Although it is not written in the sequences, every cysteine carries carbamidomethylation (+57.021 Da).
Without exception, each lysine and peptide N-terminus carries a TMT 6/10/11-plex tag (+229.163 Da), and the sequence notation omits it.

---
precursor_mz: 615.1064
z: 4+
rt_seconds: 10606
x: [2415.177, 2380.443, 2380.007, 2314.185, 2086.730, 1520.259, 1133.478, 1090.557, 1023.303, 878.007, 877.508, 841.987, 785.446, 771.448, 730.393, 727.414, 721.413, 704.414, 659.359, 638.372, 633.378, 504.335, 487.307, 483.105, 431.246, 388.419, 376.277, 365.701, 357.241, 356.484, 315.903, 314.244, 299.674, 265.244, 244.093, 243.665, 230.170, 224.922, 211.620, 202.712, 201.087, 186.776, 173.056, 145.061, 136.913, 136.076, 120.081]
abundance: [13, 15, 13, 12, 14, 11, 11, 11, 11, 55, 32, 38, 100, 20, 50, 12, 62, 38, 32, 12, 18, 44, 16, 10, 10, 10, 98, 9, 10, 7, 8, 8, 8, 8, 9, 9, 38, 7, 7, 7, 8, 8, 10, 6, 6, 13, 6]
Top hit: SNIDALLSRLEQIAAEQK [confident, 99%]
PTMs: only the fixed ones | Bond coverage: 10 of 17 | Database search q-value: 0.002 | Neutral mass: 2456.396 Da | Residues whose order the peaks leave open: S1-N2, I3-D4, L6-E11
Ions assigned: 376.277 y1; 504.335 y2; 633.378 y3; 704.414 y4; 431.246 b2; 659.359 b4; 730.393 b5; 721.413 b11++; 785.446 b12++; 841.987 b13++; 877.508 b14++; 487.307 y2-NH3; 201.087 int AE; 230.170 tag ion; 878.007 b14++ isotope

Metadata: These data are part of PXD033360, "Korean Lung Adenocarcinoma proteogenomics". The origin of the sample is Homo sapiens. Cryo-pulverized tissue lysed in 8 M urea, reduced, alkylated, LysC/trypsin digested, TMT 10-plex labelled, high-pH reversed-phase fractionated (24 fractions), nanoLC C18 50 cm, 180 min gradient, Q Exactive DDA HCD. Cleaved with trypsin. MS instrument: Q Exactive | fragmentation: HCD.